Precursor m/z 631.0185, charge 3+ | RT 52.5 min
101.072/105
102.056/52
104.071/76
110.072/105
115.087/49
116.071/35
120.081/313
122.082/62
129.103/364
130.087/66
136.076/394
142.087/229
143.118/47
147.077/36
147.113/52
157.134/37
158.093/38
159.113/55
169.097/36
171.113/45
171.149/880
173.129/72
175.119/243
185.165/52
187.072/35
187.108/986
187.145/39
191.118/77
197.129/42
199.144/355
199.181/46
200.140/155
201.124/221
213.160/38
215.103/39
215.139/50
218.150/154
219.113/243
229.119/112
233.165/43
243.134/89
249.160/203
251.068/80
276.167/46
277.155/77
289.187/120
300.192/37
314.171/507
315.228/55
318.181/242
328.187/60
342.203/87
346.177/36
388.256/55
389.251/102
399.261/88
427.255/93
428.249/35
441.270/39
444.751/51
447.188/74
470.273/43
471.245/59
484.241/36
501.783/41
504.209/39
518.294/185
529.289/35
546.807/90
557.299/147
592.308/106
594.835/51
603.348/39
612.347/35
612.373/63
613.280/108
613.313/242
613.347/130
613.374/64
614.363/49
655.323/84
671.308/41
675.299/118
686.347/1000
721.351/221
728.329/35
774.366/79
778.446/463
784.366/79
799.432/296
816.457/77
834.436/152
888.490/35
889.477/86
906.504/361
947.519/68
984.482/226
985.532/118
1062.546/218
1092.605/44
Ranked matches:
1) AREITDIK[Carboxymethyl]QFLELTR: likely
Neutral mass: 1890.034 Da
Matched peaks:
y1 +R: 175.119
y2 +T: 276.167
y3 +L: 389.251
y4 +E: 518.294
y6 +FL: 778.446
y7 +Q: 906.504
y8 +K[Carboxymethyl]: 1092.605
y8(2+): 546.807
y9(2+) +I: 603.348
b4: 470.273
b6 +TD: 686.347
b7 +I: 799.432
b8 +K[Carboxymethyl]: 985.532
b9(2+) +Q: 557.299
y1-17: 158.093
y7-18: 888.490
y7-17: 889.477
y7-18(2+): 444.751
y9-17(2+): 594.835
b5-18(2+): 277.155
internal IK[Carboxymethyl]Q: 428.249
Imm-Q: 101.072
Imm-E: 102.056
Imm-F: 120.081

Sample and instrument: Sample details: material: painting ground layer (canvas). The sample was digested using trypsin. Fragmentation was carried out by HCD, with Q Exactive HF as the instrument.